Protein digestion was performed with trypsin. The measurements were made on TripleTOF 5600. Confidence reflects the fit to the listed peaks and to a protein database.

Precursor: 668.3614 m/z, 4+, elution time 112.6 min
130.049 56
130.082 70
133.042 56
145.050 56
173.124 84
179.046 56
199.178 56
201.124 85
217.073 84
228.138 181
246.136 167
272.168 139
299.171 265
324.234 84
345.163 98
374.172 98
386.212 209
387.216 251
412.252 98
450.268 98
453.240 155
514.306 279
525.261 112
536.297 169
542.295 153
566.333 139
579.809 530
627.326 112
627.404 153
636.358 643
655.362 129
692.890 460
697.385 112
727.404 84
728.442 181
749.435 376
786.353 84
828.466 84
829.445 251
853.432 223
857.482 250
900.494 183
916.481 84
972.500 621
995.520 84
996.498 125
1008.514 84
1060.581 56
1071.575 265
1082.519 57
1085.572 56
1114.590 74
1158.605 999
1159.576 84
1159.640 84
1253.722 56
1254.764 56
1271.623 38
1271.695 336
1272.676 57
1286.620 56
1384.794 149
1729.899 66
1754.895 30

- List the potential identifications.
  INALTAASEAAC(cam)LILSVDETIKNPR (prob. 99%)

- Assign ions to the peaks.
  272.17: y2
386.21: y3
514.31: y4
627.40: y5
728.44: y6
857.48: y7
972.50: y8
1071.58: y9
536.30: y9²⁺
1158.61: y10
579.81: y10²⁺
1271.70: y11
636.36: y11²⁺
1384.79: y12
692.89: y12²⁺
749.44: y13²⁺
829.45: y14²⁺
900.49: y16²⁺
1008.51: y18²⁺
228.14: b2
299.17: b3
412.25: b4
1286.62: b13
566.33: b6-H2O
853.43: b9-H2O
995.52: b11-H2O
996.50: b11-NH3
201.12: internal-LS
133.04: immonium C(cam)

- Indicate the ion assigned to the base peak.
  m/z 1158.605 is y10: the last 10 residues (SVDETIKNPR), charge 1+.

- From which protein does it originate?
  T-complex protein 1 subunit eta (A0A8C2ARZ6), residues 534 to 558; the same sequence is also encoded elsewhere (other genes: 11).

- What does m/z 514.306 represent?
  Peak at m/z 514.306, assigned y4: the last 4 residues (KNPR), charge 1+.

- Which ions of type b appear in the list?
  b2, b3, b4 and b13.